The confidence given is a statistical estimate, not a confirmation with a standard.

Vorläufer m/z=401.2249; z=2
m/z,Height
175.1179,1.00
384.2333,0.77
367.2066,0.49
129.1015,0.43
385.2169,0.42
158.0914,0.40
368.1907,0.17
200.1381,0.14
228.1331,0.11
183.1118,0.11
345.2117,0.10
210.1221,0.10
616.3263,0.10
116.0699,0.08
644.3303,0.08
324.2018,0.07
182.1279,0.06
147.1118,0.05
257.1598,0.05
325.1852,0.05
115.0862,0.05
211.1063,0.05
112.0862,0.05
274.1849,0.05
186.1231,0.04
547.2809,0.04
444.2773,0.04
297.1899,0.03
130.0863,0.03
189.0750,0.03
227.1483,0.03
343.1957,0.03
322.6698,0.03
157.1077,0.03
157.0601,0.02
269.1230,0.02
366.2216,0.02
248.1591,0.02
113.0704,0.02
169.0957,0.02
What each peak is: y1 (147.1118) | y2 (248.1591) | y3 (345.2117) | y4 (444.2773) | y6 (616.3263) | b2 (186.1231) | y1-H2O (129.1015) | y1-NH3 (130.0863) | b2-NH3 (169.0957)
Proposed peptides:
1. GKGDVPTK	0.80
Neutral mass: 800.435 Da

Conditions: The material is from Homo sapiens. Recorded for this sample: strain: A549; material: cell lysate immunoprecipitate; genotype: FGFR3 overexpression; extract: anti-FLAG immunoprecipitation. Enzyme used for proteolysis: trypsin. These are HCD spectra acquired on Orbitrap Exploris 480.